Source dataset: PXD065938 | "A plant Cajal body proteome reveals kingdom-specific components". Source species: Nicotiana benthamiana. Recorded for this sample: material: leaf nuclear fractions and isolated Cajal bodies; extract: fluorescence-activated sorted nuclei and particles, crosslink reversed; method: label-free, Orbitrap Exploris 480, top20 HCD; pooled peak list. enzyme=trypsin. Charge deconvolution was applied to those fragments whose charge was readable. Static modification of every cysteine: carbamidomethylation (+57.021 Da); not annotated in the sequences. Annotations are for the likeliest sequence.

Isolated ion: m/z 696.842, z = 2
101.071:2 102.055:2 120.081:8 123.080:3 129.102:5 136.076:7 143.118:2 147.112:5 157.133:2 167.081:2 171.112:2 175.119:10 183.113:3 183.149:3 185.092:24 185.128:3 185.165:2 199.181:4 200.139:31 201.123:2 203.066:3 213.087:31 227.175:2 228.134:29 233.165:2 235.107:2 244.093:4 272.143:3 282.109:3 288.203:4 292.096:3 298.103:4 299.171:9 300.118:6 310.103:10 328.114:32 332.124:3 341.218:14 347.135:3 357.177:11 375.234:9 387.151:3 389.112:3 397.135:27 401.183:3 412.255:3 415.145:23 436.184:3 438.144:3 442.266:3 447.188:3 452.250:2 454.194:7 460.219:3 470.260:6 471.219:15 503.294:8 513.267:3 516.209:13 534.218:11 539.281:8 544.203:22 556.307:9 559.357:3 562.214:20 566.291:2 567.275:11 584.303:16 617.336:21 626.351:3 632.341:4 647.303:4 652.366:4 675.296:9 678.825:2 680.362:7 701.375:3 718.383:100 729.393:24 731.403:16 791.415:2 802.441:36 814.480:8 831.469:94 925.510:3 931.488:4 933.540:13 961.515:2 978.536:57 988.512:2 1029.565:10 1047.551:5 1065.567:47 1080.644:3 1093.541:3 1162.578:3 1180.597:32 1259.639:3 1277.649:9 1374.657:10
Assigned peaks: {"175.119": "y1+", "288.203": "y2+", "375.234": "y3+", "503.294": "y4+", "617.336": "y5+", "718.383": "y6+", "831.469": "y7+", "978.536": "y8+", "1065.567": "y9+", "1180.597": "y10+", "1277.649": "y11+", "213.087": "b2+", "328.114": "b3+", "415.145": "b4+", "562.214": "b5+", "675.296": "b6+", "961.515": "y8-NH3+", "1047.551": "y9-H2O+", "1162.578": "y10-H2O+", "1259.639": "y11-H2O+", "310.103": "b3-H2O+", "397.135": "b4-H2O+", "544.203": "b5-H2O+", "185.092": "a2+", "300.118": "a3+", "387.151": "a4+", "534.218": "a5+", "647.303": "a6+", "183.113": "int. SL-H2O", "201.123": "int. SL", "203.066": "int. DS", "235.107": "int. SF", "447.188": "int. PDSF", "101.071": "Q immonium", "120.081": "F immonium"}
Peptide: DPDSFITNQSLR [0.50]; else DPDSFITNQSIR [0.50]
Observed mass: 1391.669 Da